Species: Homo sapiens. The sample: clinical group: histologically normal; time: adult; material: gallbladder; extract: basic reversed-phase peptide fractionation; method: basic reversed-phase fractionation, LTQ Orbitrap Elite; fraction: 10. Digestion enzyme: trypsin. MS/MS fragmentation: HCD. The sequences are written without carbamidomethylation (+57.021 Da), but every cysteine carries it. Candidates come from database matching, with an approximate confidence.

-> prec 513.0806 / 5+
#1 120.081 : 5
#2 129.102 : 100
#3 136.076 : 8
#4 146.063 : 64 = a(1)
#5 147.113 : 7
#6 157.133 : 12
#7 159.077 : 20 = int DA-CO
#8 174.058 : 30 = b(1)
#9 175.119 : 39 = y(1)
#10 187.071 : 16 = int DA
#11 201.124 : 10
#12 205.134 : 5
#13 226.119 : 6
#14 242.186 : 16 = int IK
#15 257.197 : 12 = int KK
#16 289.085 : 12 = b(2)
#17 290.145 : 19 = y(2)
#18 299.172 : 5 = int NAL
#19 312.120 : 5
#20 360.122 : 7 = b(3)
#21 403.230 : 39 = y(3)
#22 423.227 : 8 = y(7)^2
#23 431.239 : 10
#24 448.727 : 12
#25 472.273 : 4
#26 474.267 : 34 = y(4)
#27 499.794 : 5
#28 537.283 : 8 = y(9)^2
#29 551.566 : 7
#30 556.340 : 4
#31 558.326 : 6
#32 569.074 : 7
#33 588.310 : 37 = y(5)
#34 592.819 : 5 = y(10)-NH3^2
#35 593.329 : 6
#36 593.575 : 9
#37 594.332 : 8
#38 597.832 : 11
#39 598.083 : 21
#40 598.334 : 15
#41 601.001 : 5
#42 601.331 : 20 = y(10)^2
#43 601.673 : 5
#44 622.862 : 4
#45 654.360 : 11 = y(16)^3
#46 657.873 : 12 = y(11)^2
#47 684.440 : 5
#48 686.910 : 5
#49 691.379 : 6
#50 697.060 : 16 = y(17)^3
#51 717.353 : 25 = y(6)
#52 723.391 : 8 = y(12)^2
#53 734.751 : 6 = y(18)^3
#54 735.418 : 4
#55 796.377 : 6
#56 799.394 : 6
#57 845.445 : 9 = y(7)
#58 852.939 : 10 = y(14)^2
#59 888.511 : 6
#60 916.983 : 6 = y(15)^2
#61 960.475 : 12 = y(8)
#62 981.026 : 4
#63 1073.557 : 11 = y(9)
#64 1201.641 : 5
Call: (ac)-MDAIKKKMQMLKLDKENALDR (prob. 0.50) / (ac)-MDAIKKKMQMLKLDKENAIDR (prob. 0.50)
These differ only by I and L, which have the same mass.